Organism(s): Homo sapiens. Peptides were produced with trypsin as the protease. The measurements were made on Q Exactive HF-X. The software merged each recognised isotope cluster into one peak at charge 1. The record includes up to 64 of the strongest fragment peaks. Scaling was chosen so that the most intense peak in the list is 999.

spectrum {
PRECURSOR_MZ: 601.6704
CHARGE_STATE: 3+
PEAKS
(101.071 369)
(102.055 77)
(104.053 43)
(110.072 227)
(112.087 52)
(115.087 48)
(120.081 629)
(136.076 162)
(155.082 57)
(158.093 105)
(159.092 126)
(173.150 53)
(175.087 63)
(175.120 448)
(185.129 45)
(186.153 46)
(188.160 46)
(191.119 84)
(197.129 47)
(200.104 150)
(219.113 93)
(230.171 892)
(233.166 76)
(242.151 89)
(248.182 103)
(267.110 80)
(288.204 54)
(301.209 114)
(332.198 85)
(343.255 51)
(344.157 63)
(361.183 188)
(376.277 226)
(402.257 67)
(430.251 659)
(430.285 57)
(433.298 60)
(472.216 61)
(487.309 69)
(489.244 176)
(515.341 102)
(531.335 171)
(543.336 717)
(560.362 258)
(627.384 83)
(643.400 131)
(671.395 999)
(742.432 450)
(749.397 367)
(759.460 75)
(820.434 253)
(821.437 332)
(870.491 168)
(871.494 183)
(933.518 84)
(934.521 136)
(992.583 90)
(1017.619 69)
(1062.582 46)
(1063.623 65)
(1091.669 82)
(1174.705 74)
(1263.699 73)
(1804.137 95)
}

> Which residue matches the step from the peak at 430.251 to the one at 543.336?
The gap is 113.085, which matches leucine or isoleucine (L/I), residue mass 113.084.

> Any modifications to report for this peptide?
Yes - a TMT 6/10/11-plex tag on the N-terminus.

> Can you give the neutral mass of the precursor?
Neutral mass = 3 × (m/z − 1.00728) = 1801.989 Da.

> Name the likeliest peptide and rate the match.
(+229.16)-AELQAQIAFLQGER, 99%

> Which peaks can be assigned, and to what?
mz,ion
101.071,imm. Q
102.055,imm. E
112.087,imm. R-NH3
120.081,imm. F
158.093,y1-NH3
175.120,y1
185.129,IA internal
191.119,AF-CO internal
200.104,QA internal
219.113,AF internal
230.171,whole tag
242.151,LQ internal
301.209,b1
332.198,IAF internal
344.157,y3-NH3
361.183,y3
402.257,a2
430.251,b2
472.216,y4-NH3
489.244,y4
515.341,a3
543.336,b3
643.400,a4
671.395,b4
742.432,b5
749.397,y6
820.434,y7
870.491,b6
871.494,b6 isotope
933.518,y8

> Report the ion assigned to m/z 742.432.
At m/z 742.432: b5, corresponding to the first 5 residues (AELQA), charge 1+.